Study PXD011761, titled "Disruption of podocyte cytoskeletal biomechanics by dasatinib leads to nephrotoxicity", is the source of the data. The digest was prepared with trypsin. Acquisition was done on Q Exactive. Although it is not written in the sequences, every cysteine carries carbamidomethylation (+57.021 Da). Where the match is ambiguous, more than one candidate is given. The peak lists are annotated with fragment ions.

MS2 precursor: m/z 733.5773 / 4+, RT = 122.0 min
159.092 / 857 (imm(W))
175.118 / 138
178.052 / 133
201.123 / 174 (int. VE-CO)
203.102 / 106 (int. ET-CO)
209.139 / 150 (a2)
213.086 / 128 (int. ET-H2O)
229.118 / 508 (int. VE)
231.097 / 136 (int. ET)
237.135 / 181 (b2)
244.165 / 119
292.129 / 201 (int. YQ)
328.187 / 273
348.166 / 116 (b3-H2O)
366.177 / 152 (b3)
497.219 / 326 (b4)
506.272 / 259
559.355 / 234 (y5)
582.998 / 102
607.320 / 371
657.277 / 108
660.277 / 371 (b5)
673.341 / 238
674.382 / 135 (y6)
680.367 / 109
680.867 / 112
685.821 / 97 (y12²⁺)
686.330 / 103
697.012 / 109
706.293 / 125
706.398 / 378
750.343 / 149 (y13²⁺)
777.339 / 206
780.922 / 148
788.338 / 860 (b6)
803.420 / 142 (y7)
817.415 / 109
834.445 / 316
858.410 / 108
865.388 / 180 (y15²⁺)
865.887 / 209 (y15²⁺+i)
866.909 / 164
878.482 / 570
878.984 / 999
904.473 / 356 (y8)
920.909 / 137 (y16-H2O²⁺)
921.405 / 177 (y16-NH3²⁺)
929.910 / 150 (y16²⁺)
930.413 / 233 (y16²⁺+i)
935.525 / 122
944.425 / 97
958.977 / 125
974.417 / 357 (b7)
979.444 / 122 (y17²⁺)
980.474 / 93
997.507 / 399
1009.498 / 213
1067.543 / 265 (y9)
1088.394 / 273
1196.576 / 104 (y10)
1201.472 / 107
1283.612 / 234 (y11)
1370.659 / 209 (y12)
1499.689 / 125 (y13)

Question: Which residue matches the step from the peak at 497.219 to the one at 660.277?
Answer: The residue mass of tyrosine (Y) is 163.063, which matches the gap of 163.058.

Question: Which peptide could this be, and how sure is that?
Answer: HVEMYQWVETEESSEYTEDGQVKK
Assignment confidence: firm, 99%

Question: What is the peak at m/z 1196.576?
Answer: It is y10 at m/z 1196.576: the last 10 residues (EYTEDGQVKK), charge 1+.

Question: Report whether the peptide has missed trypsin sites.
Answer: 1, on the C-terminal side of K23.